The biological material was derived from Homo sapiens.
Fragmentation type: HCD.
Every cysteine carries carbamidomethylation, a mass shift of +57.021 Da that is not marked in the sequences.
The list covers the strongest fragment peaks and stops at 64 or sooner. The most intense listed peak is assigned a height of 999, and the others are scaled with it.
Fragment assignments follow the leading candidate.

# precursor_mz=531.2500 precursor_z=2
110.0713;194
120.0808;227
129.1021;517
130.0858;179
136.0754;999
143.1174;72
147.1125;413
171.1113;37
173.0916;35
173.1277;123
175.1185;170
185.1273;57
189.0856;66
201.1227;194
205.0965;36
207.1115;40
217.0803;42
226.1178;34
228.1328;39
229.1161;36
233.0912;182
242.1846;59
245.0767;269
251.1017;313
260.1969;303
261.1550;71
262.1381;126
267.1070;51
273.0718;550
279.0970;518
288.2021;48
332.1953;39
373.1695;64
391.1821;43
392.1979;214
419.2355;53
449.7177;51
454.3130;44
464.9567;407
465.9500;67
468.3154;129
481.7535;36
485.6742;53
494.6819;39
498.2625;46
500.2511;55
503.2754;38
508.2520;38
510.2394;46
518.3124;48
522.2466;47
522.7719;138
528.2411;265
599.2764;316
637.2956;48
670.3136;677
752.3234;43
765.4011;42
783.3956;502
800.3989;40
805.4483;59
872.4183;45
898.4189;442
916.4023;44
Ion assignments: y1 at 147.11 | y2 at 262.14 | y3 at 391.18 | y4 at 528.24 | y5 at 599.28 | y6 at 670.31 | y7 at 783.40 | y7++ at 392.20 | y8 at 898.42 | y8++ at 449.72 | b2 at 279.10 | y1-H2O at 129.10 | y1-NH3 at 130.09 | y3-H2O at 373.17 | a2 at 251.10 | parent-H2O++ at 522.25 | LA internal at 185.13 | DL-CO internal at 201.12 | ED-CO internal at 217.08 | DL internal at 229.12 | ED internal at 245.08 | HE internal at 267.11 | imm(H) at 110.07 | imm(Y) at 136.08
Matches:
- YDLAAHEDK (prob. 99%)
PTMs: none
Elemental formula: C46H68N12O17
Theoretical neutral mass: 1060.4825 Da
Precursor error: +2.7 ppm
Matched intensity: 64%
Bonds covered: 8 of 8
Observed mass: 1060.485 Da